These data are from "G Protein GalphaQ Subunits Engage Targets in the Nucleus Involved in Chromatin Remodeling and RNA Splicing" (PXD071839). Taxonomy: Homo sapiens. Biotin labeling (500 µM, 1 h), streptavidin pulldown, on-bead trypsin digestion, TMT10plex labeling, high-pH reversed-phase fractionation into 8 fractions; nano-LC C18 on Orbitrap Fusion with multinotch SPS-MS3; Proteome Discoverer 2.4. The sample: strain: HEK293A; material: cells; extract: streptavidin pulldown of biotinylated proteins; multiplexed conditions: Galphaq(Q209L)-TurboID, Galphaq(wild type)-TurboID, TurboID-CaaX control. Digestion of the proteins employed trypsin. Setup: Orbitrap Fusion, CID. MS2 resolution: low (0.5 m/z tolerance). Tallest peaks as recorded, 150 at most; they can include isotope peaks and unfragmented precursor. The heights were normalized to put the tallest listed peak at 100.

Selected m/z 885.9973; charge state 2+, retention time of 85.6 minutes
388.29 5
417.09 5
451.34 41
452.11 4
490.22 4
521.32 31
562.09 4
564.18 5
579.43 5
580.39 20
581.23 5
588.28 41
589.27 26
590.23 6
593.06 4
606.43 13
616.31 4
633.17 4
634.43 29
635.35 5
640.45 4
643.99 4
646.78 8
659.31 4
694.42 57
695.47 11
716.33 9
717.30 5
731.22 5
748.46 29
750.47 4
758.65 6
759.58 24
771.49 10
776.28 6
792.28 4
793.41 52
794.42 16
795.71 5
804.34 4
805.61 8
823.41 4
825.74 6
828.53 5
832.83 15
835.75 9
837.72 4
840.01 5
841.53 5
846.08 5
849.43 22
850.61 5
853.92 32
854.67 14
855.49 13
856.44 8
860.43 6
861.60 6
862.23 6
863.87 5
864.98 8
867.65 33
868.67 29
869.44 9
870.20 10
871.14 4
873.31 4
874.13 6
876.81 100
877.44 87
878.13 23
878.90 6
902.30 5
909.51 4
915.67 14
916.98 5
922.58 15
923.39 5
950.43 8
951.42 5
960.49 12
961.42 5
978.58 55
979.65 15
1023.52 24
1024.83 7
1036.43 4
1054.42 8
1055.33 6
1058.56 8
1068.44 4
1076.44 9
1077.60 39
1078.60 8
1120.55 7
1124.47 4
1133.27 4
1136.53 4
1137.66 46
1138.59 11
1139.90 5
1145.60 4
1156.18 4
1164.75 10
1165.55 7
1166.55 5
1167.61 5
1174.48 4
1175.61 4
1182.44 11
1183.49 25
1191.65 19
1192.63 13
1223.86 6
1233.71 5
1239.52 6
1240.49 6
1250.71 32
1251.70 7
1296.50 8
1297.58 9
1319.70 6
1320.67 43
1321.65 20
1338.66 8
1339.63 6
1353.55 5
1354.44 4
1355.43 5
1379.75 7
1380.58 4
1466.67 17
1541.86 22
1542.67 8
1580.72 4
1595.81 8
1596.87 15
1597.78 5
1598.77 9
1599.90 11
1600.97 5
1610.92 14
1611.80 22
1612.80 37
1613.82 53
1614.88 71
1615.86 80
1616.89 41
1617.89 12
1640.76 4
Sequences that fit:
- (+304.21)-SEINTEVNEK(+304.21) (confident)
PTMs: a TMTpro tag on the N-terminus and a TMTpro tag on K10 | Molecular formula: C63[13C]14H129N15[15N]4O27 | Theoretical neutral mass: 1769.9656 Da | Share of listed intensity explained: 39% | Cleavages seen: 9 of 9 | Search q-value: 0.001 | From protein: Centrosomal protein of 97 kDa (CEP97, Q8IW35) | Taxon: Homo sapiens | Observed mass: 1769.980 Da | Stretches of unproven order: none
Marked peaks: 451.34 (y_1), 521.32 (b_2), 580.39 (y_2), 581.23 (y_2 iso1), 606.43 (a_3), 616.31 (b_3-H2O), 634.43 (b_3), 635.35 (b_3 iso1), 694.42 (y_3), 695.47 (y_3 iso1), 748.46 (b_4), 793.41 (y_4), 794.42 (y_4 iso1), 849.43 (b_5), 850.61 (b_5 iso1), 876.81 (prec-H2O^2+), 922.58 (y_5), 923.39 (y_5 iso1), 960.49 (b_6-H2O), 978.58 (b_6), 979.65 (b_6 iso1), 1023.52 (y_6), 1077.60 (b_7), 1078.60 (b_7 iso1), 1120.55 (y_7-NH3), 1137.66 (y_7), 1138.59 (y_7 iso1), 1191.65 (b_8), 1192.63 (b_8 iso1), 1233.71 (y_8-NH3), 1250.71 (y_8), 1251.70 (y_8 iso1), 1320.67 (b_9), 1321.65 (b_9 iso1), 1379.75 (y_9), 1380.58 (y_9 iso1)